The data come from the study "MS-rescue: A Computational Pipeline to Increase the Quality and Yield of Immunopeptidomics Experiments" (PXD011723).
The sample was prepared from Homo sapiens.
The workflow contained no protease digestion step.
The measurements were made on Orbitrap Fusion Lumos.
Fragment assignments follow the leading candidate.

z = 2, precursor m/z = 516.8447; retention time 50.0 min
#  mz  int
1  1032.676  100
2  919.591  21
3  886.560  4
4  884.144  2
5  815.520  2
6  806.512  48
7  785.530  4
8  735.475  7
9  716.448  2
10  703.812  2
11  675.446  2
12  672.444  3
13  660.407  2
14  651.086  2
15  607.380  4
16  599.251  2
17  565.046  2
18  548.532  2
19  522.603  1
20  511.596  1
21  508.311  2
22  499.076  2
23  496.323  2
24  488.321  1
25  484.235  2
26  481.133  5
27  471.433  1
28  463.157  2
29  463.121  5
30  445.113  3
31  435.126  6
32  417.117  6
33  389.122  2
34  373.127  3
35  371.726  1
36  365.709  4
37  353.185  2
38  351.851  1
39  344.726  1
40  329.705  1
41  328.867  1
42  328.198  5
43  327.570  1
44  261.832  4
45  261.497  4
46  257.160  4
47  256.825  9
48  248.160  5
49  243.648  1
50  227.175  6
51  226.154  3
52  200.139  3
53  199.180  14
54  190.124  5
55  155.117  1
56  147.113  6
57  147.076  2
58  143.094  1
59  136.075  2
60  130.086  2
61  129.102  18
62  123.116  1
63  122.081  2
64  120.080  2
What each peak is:
y1: 147.113
y2: 248.160
y4: 508.311
y5: 607.380
y6: 735.475
y7: 806.512
y8: 919.591
b2: 227.175
b6: 672.444
b7: 785.530
y1-H2O: 129.102
y1-NH3: 130.086
a2: 199.180
prec: 1032.676
internal KVFI: 488.321
imm. F: 120.080
Possible peptides:
  LLAKVFITK	confident
Chemical formula: C51H89N11O11
Calculated mass: 1031.6743 Da
Error: +0.5 ppm
Matched intensity: 66%
Precursor neutral mass: 1031.675 Da
Order taken from the database: none